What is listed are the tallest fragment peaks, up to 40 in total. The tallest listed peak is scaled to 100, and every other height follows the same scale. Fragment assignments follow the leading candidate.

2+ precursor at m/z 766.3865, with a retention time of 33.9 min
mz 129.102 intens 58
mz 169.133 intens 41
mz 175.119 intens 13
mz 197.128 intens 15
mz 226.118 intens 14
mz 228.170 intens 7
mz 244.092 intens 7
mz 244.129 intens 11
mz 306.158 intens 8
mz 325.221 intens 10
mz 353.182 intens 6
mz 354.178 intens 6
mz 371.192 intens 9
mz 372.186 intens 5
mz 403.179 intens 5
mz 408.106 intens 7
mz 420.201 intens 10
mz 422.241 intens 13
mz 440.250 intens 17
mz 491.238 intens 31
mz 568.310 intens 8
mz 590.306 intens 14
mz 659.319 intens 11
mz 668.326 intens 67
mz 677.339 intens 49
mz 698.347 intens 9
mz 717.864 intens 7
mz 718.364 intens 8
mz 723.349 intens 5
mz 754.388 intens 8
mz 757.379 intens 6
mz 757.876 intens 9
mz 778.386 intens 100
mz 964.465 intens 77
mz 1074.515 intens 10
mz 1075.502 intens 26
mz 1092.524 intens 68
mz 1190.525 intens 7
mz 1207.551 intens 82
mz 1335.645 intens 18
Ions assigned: y1 +R 175.119, y2 +M 306.158, y3 +N 420.201, y4 +A 491.238, y5 +V 590.306, y6 +S 677.339, y7 +T 778.386, y8 +W 964.465, y9 +Q 1092.524, y10 +D 1207.551, y11 +K 1335.645, y11^2+ 668.326, y12^2+ +V 717.864, b2 +PV 197.128, b3 +K 325.221, b4 +D 440.250, b5 +Q 568.310, b6 +W 754.388, y3-NH3 403.179, y9-H2O 1074.515, y9-NH3 1075.502, y10-NH3 1190.525, b4-H2O 422.241, a2 169.133, p-H2O^2+ 757.379, p-NH3^2+ 757.876, int(VK) 228.170, int(DQ) 244.092, int(KD) 244.129, int(KDQ) 372.186, y12^2+ isotope 718.364
Likeliest peptide: PVKDQWTSVANMR
P(correct): 99%
Formula: C66H106N20O20S
Theoretical neutral mass: 1530.7613 Da
Intensity explained: 86%
Bond coverage: 12 of 12
Neutral mass: 1530.758 Da

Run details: In terms of species, the sample is from Homo sapiens. Fragmented using HCD.